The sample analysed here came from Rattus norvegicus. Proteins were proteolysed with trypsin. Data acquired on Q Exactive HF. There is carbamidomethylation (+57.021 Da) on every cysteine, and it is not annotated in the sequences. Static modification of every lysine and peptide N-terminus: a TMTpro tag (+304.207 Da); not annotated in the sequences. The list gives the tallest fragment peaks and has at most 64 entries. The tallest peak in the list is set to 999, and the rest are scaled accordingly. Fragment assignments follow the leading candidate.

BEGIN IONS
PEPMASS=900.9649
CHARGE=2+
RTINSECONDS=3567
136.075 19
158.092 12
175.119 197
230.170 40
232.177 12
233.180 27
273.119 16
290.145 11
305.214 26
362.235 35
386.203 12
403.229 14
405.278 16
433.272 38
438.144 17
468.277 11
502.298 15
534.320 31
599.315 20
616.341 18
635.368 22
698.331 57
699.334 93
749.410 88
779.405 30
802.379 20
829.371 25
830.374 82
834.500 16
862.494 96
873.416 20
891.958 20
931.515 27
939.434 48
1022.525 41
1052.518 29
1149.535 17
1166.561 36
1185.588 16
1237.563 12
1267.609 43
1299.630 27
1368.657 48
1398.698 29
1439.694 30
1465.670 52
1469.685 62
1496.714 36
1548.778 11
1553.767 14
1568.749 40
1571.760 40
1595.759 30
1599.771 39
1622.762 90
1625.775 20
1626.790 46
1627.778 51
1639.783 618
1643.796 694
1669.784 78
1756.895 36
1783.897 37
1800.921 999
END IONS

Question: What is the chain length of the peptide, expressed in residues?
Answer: 13 amino acid residues.

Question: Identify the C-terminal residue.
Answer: Arginine, symbol R.

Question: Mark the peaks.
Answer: 175.119 y1 +R | 290.145 y2 +D | 403.229 y3 +L | 502.298 y4 +V | 616.341 y5 +N | 779.405 y6 +Y | 939.434 y7 +C | 1052.518 y8 +I | 1166.561 y9 +N | 1267.609 y10 +T | 1368.657 y11 +T | 1439.694 y12 +A | 362.235 b1 +G | 433.272 b2 +A | 534.320 b3 +T | 635.368 b4 +T | 749.410 b5 +N | 862.494 b6 +I | 1022.525 b7 +C | 1185.588 b8 +Y | 1299.630 b9 +N | 1398.698 b10 +V | 158.092 y1-NH3 | 273.119 y2-NH3 | 386.203 y3-NH3 | 599.315 y5-NH3 | 1149.535 y9-NH3 | 405.278 a2 | 834.500 a6 | 891.958 p-H2O(2+) | 1800.921 p | 438.144 int CYN | 136.075 immonium Y | 305.214 intact tag

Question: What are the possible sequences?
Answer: GATTNICYNVLDR
How sure: 0.99
Not ruled out: none close

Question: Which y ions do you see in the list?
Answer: y1, y2, y3, y4, y5, y6, y7, y8, y9, y10, y11 and y12.

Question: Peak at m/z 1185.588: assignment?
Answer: m/z 1185.588, ion b8, the first 8 residues (GATTNICY), charge 1+.